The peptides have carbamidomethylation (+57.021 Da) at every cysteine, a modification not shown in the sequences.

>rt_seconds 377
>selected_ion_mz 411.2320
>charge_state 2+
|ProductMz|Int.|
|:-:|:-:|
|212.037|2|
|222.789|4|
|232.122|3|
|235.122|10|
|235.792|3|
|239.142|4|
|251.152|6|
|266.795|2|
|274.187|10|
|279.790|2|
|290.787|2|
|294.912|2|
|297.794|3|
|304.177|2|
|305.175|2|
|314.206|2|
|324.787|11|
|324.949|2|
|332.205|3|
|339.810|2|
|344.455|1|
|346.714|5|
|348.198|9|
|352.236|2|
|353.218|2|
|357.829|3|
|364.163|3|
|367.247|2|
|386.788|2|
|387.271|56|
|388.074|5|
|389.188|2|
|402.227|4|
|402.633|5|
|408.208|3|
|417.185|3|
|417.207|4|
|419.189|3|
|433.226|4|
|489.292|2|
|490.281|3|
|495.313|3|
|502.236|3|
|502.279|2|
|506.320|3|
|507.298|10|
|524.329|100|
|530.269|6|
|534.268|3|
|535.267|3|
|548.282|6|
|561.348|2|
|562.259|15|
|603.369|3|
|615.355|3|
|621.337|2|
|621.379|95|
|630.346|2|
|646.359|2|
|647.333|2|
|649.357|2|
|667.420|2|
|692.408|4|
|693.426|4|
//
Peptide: EAAYLVR
Certainty: likely
Measured neutral mass: 820.449 Da
Matched peaks: {"274.187": "y(2)+", "387.271": "y(3)+", "621.379": "y(5)+", "692.408": "y(6)+", "346.714": "y(6)++", "548.282": "b(5)+", "647.333": "b(6)+", "417.185": "b(4)-H2O+", "530.269": "b(5)-H2O+", "402.227": "precursor-H2O++"}

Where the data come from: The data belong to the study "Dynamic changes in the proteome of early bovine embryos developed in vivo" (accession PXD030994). Organism of origin: Bos taurus. The study follows proteome changes across preimplantation development of bovine embryos produced in vivo in superovulated, inseminated donor cows. Pools of embryos at successive stages (8-12 cell, morula, compact morula, blastocyst in these runs) were compared by label-free spectral counting, with pairwise comparisons between consecutive stages. The enzyme used for digestion was trypsin. Instrument for these spectra: timsTOF Pro.